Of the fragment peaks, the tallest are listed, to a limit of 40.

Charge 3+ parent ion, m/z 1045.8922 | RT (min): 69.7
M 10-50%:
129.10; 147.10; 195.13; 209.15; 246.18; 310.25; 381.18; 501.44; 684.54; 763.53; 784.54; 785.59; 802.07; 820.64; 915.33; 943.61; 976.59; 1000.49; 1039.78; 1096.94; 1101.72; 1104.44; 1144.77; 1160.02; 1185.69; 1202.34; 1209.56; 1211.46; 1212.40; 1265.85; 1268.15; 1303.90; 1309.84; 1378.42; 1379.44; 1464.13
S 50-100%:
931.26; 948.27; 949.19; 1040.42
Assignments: {"y1 +K": 147.10, "y2 +V": 246.18, "y10": 943.61, "y23^2": 1160.02, "y24^2 +V": 1209.56, "y25^2 +L": 1265.85, "y29^2": 1464.13, "y29^3": 976.59, "b2 +HA": 209.15, "b3 +T": 310.25, "b4 +A": 381.18, "b11": 1144.77, "b18^2": 915.33, "b21^2 +TFD": 1096.94, "b24^2 +GTA": 1211.46, "b25^2 +I": 1268.15, "y1-H2O": 129.10, "b24-H2O^2": 1202.34, "b28^3 or y19^2": 931.26, "p-H2O^3": 1039.78}
Possible sequences: {"HATAHSLVLVDELGRGTATFDGTAIANAVVK via the M+1 peak": "55%", "HATAHSLVLVDELGR[Deamidated]GTATFDGTAIANAVVK": "5%", "none of these": "40%"}
Precursor neutral mass: 3134.655 Da (M+1 peak)

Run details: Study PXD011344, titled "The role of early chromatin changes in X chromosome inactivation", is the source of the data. Biological source: Mus musculus. Experimental condition: strain: TX1072 female embryonic stem cell line or derived clone; material: embryonic stem cell nuclear extract; extract: anti-FLAG immunoprecipitation, on-bead digest. enzyme=trypsin. Setup: Orbitrap Fusion, HCD. Fragments were measured at unit resolution, so match them within 0.5 m/z.